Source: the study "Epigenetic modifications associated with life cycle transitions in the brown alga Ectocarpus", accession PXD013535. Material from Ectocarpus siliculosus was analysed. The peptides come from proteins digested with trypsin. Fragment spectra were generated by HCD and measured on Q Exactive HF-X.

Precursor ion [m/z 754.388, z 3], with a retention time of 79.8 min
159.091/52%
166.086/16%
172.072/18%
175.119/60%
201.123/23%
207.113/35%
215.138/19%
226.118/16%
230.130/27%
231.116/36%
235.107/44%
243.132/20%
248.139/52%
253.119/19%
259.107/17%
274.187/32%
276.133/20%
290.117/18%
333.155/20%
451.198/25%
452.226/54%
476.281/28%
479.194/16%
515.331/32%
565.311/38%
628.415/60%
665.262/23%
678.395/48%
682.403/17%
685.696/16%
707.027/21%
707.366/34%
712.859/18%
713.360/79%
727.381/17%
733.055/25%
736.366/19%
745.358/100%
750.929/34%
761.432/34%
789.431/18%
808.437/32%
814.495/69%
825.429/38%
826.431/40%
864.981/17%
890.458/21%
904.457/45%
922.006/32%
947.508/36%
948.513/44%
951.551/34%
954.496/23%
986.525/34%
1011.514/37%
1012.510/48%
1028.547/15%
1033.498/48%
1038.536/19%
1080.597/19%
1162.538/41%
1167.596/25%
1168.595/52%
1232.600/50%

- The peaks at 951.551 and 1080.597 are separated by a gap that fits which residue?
  The match is glutamate (E): gap 129.046, residue mass 129.043.

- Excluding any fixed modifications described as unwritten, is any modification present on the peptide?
  Yes. Modification entry: oxidation on M3.

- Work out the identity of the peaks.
  175.119 -> y1; 515.331 -> y4; 628.415 -> y5; 814.495 -> y6; 951.551 -> y7; 476.281 -> y7^2; 1080.597 -> y8; 682.403 -> y11^2; 750.929 -> y12^2; 808.437 -> y13^2; 864.981 -> y14^2; 922.006 -> y15^2; 986.525 -> y16^2; 707.027 -> y17^3; 290.117 -> b3; 226.118 -> b3-CH4SO; 733.055 -> prec-CH4SO^3; 159.091 -> imm(W); 707.366 -> y17^3 isotope

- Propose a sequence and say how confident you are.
  AAM(ox)ENIDHGLLEHWLLNIR [confident, 99%]
Probably co-isolated: QFGYWM(ox)LINYR (2+, m/z 753.86): 276.133 -> b2; 333.155 -> b3; 452.226 -> y3; 565.311 -> y4; 678.395 -> y5; 825.429 -> y6; 1011.514 -> y7